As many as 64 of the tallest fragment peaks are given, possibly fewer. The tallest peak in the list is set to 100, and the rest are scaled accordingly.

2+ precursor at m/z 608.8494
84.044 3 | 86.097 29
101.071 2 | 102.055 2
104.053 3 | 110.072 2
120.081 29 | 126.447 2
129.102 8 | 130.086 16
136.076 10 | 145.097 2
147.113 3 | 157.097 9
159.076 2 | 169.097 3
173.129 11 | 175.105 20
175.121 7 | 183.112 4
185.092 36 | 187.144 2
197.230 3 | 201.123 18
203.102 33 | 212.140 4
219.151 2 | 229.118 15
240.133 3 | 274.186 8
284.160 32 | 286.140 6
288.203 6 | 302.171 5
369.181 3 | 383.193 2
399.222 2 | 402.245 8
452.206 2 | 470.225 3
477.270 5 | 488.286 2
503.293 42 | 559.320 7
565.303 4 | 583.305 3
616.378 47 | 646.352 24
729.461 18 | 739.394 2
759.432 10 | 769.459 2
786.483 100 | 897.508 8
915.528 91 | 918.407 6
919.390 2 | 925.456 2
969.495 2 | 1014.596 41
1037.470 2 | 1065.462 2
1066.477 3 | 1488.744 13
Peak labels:
mz,ion
175.121,y1 +R
274.186,y2 +V
402.245,y3 +Q
503.293,y4 +T
616.378,y5 +L
729.461,y6 +L
786.483,y7 +G
915.528,y8 +E
1014.596,y9 +V
203.102,b2 +TT
302.171,b3 +V
769.459,y7-NH3
897.508,y8-H2O
185.092,b2-H2O
284.160,b3-H2O
470.225,b5-H2O
583.305,b6-H2O
175.105,a2
173.129,int. TV-CO
183.112,int. TV-H2O
201.123,int. TV
229.118,int. VE
286.140,int. VEG
399.222,int. VEGL
84.044,imm(E-H2O)
86.097,imm(L/I)
101.071,imm(Q)
102.055,imm(E)
First choice: TTVEGLLTQVR
Conf.: very high, 99%
Modifications: none
Molecular formula: C52H93N15O18
Precursor mass error: +1.6 ppm
Source protein: Zinc finger ZPR1-type domain-containing protein (SMACR_06257, A0A8S8ZHM8)
Position in protein: 420-430
Observed mass: 1215.684 Da
Residues whose order the peaks leave open: none

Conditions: Sampled organism(s): Sordaria macrospora. Sample conditions: strain: R19027 (wild type); genotype: wild type; genome: PRJNA391581; material: mycelium; time: 7 days; medium: BMM liquid medium; method: trypsin digestion, pH 8. The digestion used trypsin.